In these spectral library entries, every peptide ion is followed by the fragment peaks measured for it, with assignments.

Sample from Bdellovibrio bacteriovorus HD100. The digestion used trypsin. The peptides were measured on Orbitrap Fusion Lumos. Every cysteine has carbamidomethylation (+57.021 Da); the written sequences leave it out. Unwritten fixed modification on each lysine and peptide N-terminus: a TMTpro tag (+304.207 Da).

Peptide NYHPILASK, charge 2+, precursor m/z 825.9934
1. 226.813 (75%)
2. 226.829 (100%)
3. 227.602 (17%)
4. 243.366 (16%)
5. 305.213 (18%) <whole tag>
6. 346.995 (17%)
7. 419.259 (36%) <b1>
8. 424.403 (15%)
9. 451.320 (18%) <y1>
10. 476.989 (20%)
11. 538.352 (29%) <y2>
12. 551.299 (33%)
13. 554.330 (34%) <a2>
14. 582.321 (41%) <b2>
15. 626.853 (17%)
16. 670.360 (18%)
17. 681.748 (15%)
18. 691.382 (37%) <a3>
19. 719.379 (68%) <b3>
20. 722.476 (17%) <y4>
21. 745.346 (21%)
22. 930.516 (21%)
23. 932.606 (59%) <y6>
24. 933.610 (74%)
25. 1440.761 (16%)
26. 1490.878 (17%)
27. 1492.860 (26%)
28. 1493.851 (32%)
29. 1495.872 (34%)
30. 1496.873 (39%)
P(correct): 99%